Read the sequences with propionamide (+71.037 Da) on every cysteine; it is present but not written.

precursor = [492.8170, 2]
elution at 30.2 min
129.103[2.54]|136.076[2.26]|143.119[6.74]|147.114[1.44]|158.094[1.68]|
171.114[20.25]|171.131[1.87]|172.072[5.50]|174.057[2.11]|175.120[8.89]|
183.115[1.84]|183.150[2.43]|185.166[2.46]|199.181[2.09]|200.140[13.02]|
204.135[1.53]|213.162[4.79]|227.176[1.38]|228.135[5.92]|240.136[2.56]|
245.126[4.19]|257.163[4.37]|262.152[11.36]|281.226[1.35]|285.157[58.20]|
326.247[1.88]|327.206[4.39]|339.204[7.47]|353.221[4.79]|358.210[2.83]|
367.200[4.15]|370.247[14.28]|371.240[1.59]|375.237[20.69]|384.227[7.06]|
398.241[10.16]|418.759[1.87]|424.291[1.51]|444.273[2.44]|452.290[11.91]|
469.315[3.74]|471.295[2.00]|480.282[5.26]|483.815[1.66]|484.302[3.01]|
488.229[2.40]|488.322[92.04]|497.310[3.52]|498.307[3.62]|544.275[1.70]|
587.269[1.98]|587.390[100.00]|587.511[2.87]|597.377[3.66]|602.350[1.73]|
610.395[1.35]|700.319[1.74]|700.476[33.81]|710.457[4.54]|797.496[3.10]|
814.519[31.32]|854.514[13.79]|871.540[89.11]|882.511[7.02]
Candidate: IGNLVLLSR (prob. 99%)
Formula: C44H81N13O12
Cleavages seen: 8 of 8
Protein: DUF262 domain-containing protein (SAMN02745219_00395, A0A1M6BD35)
Residues: 497-505
Matched peaks: 587.390 y5 | 488.322 y4 | 871.540 y8 | 285.157 b3 | 700.476 y6 | 814.519 y7 | 375.237 y3 | 171.114 b2 | 370.247 a4 | 854.514 y8-NH3 | 200.140 int. NL-CO | 262.152 y2 | 398.241 b4 | 175.120 y1 | 384.227 int. GNLV | 143.119 a2 | 228.135 int. NL | 172.072 int. GN | 480.282 b5-NH3 | 213.162 int. LV | 327.206 int. NLV | 257.163 a3 | 245.126 y2-NH3 | 469.315 a5 | 497.310 b5 | 797.496 y7-NH3 | 484.302 p-NH3++ | 358.210 y3-NH3 | 185.166 int. LV-CO | 199.181 int. LL-CO | 471.295 y4-NH3 | 326.247 int. LVL | 158.094 y1-NH3 | 483.815 p-H2O++ | 227.176 int. LL | 610.395 b6

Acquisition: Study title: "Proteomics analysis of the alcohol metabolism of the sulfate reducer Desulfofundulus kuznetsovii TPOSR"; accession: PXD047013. Sample source (organism): Desulfofundulus sp. TPOSR. Conditions of this sample: strain: TPOSR (DSM 110707); genome: GCF_011393055.1; material: cells; treatment: lactate (20 mM) as electron donor; time: mid-exponential phase. For digestion, trypsin was used. MS instrument: Orbitrap Exploris 480 | fragmentation: HCD.